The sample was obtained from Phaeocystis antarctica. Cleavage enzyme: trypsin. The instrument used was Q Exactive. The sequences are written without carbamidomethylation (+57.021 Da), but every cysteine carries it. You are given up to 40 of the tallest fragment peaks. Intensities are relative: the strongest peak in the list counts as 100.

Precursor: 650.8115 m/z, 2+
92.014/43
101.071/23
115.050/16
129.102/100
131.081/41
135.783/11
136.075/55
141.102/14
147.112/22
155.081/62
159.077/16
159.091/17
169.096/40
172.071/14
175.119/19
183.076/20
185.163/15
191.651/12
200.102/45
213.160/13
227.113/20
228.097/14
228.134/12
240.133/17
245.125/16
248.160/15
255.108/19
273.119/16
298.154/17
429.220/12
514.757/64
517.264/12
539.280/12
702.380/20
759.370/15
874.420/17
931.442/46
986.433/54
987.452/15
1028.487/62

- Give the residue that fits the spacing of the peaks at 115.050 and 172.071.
  The observed gap, 57.021, agrees with the residue mass of glycine (G), 57.021.

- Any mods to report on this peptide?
  Negative.

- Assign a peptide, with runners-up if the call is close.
  GGGTPGYATYGATK
Match probability: 99%
Alternatives: -

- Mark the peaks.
  147.112 y1
248.160 y2
539.280 y5
874.420 y8
931.442 y9
1028.487 y10
514.757 y10^2+
115.050 b2
172.071 b3
273.119 b4
129.102 y1-18
255.108 b4-18
245.125 a4
136.075 imm. Y

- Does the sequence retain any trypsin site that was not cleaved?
  None were missed.